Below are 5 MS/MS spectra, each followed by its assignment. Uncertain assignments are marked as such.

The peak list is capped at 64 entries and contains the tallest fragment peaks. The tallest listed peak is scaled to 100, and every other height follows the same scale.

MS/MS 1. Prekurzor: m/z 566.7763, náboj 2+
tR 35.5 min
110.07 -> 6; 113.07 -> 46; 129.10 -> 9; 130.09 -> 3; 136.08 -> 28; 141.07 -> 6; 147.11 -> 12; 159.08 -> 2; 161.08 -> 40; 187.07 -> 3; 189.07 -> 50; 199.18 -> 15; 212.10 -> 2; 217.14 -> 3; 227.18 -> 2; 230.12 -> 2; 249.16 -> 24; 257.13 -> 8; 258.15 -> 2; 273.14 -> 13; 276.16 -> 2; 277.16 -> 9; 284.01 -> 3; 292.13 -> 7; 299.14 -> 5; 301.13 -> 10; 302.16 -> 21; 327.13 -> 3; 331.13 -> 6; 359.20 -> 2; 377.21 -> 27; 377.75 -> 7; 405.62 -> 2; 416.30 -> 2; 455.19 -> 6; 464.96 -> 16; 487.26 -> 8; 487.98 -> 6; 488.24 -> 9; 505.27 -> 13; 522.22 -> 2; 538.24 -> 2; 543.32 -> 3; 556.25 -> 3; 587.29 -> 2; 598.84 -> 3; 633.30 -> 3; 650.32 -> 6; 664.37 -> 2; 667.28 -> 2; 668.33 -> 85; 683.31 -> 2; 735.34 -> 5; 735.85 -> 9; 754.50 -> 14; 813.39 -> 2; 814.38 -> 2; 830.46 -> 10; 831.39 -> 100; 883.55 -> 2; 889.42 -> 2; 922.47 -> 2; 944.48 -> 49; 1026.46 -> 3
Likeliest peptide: GMLYYQTEK [confident]
PTMs: none
Intensity explained: 70%
Bond coverage: 7 of 8
Organism: Homo sapiens
Order not fixed by the main ion series: G1-M2
Annotation:
- y1, 147.11
- y2, 276.16
- y3, 377.21
- y4, 505.27
- y5, 668.33
- y6, 831.39
- y7, 944.48
- b2, 189.07
- b3, 302.16
- y1-H2O, 129.10
- y1-NH3, 130.09
- y2-H2O, 258.15
- y3-H2O, 359.20
- y4-H2O, 487.26
- y4-NH3, 488.24
- y5-H2O, 650.32
- y6-H2O, 813.39
- a2, 161.08
- internal QT-H2O, 212.10
- internal QT, 230.12
- internal LY-CO, 249.16
- internal LY, 277.16
- internal YQ, 292.13
- internal YY-CO, 299.14
- internal YY, 327.13
- internal YYQ, 455.19
- internal YQTE, 522.22
- internal YYQT, 556.25
- imm(Y), 136.08

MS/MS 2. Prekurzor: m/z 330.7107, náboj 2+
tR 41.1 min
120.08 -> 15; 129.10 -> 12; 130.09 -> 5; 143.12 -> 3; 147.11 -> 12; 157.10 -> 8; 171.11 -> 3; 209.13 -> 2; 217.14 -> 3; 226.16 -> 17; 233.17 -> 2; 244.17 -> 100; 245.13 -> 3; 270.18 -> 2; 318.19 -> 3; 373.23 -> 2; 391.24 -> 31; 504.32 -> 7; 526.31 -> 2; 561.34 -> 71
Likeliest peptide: VGIFPK [confident]
PTMs: none
Intensity explained: 98%
Bond coverage: 5 of 5
Organism: Homo sapiens
Order not fixed by the main ion series: none
Annotation:
- y1, 147.11
- y2, 244.17
- y3, 391.24
- y4, 504.32
- y5, 561.34
- b2, 157.10
- b3, 270.18
- y1-NH3, 130.09
- y2-H2O, 226.16
- y3-H2O, 373.23
- a2, 129.10
- internal GI-CO, 143.12
- internal GI, 171.11
- internal FP-CO, 217.14
- internal FP, 245.13
- internal GIF, 318.19
- imm(F), 120.08

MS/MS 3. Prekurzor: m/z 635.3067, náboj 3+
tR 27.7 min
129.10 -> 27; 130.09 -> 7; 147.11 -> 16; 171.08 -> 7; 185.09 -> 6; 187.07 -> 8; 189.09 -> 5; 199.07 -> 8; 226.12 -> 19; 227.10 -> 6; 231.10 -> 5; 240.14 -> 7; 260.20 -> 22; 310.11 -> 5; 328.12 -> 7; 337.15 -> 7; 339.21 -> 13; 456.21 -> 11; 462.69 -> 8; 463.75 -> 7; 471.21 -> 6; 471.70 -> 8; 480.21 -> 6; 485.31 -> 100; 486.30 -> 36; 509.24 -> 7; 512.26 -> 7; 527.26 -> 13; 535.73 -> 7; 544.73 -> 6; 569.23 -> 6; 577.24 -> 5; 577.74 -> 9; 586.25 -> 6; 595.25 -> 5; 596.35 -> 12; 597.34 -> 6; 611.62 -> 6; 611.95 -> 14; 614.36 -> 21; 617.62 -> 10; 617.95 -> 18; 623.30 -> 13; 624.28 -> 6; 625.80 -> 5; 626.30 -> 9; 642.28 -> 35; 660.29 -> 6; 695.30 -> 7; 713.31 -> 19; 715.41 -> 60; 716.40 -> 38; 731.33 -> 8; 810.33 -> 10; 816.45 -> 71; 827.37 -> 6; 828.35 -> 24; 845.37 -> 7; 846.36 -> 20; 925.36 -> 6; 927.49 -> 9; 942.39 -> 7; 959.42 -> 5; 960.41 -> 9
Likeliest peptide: ESEKADANNQ[Deamidated]TTEPQLK [tentative] / ESEKADAN[Deamidated]NQTTEPQLK [tentative] / ESEKADANN[Deamidated]QTTEPQLK [doubtful]
Same sequence; the site is what is uncertain.
Organism: Homo sapiens
Annotation (first sequence):
- y1, 147.11
- y2, 260.20
- y4, 485.31
- y5, 614.36
- y6, 715.41
- y7, 816.45
- b6, 660.29
- b7, 731.33
- b8, 845.37
- b9, 959.42
- b9 2+, 480.21
- b10 2+, 544.73
- b11 2+, 595.25
- y1-H2O, 129.10
- y1-NH3, 130.09
- y5-H2O, 596.35
- y8-H2O, 927.49
- b2-H2O, 199.07
- b3-H2O, 328.12
- b4-H2O, 456.21
- b6-H2O, 642.28
- b7-H2O, 713.31
- b8-H2O, 827.37
- b8-NH3, 828.35
- b9-NH3, 942.39
- b9-H2O 2+, 471.21
- b9-NH3 2+, 471.70
- b10-H2O 2+, 535.73
- b11-H2O 2+, 586.25
- a2, 189.09
- internal AD, 187.07
- internal PQ, 226.12
- internal EP, 227.10
- internal Q[Deamidated]T, 231.10
- internal PQL, 339.21

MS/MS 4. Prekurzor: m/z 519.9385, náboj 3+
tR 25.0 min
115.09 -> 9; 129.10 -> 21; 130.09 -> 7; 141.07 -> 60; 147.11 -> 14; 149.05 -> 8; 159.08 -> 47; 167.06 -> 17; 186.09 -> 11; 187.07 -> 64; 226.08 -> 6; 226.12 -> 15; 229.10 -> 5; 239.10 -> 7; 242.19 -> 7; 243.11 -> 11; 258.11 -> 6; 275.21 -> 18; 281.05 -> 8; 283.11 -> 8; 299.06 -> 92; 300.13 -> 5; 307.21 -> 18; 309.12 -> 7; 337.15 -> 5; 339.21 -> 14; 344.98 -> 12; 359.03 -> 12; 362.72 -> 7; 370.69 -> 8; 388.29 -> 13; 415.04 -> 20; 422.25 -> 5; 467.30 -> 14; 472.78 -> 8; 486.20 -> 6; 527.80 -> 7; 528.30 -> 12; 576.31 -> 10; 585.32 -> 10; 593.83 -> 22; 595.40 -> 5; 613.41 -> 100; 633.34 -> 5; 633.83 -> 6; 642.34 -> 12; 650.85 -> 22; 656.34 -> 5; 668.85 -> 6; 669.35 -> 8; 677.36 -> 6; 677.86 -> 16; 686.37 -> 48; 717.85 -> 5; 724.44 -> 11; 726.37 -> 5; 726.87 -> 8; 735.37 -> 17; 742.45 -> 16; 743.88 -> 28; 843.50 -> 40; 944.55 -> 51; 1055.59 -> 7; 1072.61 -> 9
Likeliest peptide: ADANNQTTEPQLKK [confident]
PTMs: none
Intensity explained: 67%
Bond coverage: 12 of 13
Organism: Homo sapiens
Order not fixed by the main ion series: P10-Q11
Annotation:
- y1, 147.11
- y2, 275.21
- y3, 388.29
- y5, 613.41
- y5 2+, 307.21
- y6, 742.45
- y7, 843.50
- y7 2+, 422.25
- y8, 944.55
- y8 2+, 472.78
- y9, 1072.61
- y10 2+, 593.83
- y11 2+, 650.85
- y12 2+, 686.37
- y13 2+, 743.88
- b2, 187.07
- b3, 258.11
- b5, 486.20
- y1-H2O, 129.10
- y1-NH3, 130.09
- y6-H2O, 724.44
- y6-H2O 2+, 362.72
- y9-H2O 2+, 527.80
- y9-NH3 2+, 528.30
- y10-NH3 2+, 585.32
- y11-NH3 2+, 642.34
- y12-NH3 2+, 677.86
- y13-NH3 2+, 735.37
- a2, 159.08
- internal AN, 186.09
- internal PQ, 226.12
- internal NN, 229.10
- internal LK, 242.19
- internal NQ, 243.11
- internal ANN, 300.13
- internal PQL, 339.21
- internal PQLK, 467.30

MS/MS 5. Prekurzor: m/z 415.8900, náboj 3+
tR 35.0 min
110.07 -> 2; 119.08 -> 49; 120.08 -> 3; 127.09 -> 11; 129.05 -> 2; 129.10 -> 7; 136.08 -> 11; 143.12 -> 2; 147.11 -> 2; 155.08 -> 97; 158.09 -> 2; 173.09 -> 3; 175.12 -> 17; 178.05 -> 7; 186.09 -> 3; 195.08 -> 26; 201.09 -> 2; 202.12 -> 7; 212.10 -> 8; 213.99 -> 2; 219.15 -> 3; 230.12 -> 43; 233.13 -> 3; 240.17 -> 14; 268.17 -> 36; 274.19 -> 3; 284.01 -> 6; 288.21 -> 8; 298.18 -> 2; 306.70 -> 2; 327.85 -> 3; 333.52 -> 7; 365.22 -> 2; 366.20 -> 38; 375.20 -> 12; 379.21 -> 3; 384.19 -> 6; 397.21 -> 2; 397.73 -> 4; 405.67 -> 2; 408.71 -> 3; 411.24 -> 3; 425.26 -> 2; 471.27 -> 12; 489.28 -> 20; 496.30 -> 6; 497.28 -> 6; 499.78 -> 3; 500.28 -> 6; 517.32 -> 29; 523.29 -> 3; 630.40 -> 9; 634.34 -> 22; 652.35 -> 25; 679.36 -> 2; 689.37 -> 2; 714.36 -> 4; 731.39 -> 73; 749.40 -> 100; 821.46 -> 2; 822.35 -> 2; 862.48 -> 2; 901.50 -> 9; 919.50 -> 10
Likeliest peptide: TQPGLPYSQVR [fairly confident]
PTMs: none
Intensity explained: 70%
Bond coverage: 8 of 10
Organism: Homo sapiens
Order not fixed by the main ion series: T1-Q2, S8-Q9
Annotation:
- y1, 175.12
- y2, 274.19
- y4, 489.28
- y5, 652.35
- y6, 749.40
- y6 2+, 375.20
- y7, 862.48
- y8, 919.50
- b2, 230.12
- b4, 384.19
- b5, 497.28
- y1-NH3, 158.09
- y4-H2O, 471.27
- y5-H2O, 634.34
- y6-H2O, 731.39
- y6-H2O 2+, 366.20
- y8-H2O, 901.50
- y9-H2O 2+, 499.78
- b2-H2O, 212.10
- a2, 202.12
- internal PG-CO, 127.09
- internal PG, 155.08
- internal PGL, 268.17
- internal PGLP, 365.22
- imm(Y), 136.08

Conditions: The sample was sourced from Homo sapiens. Digestion was done with trypsin. The fragments were produced by HCD.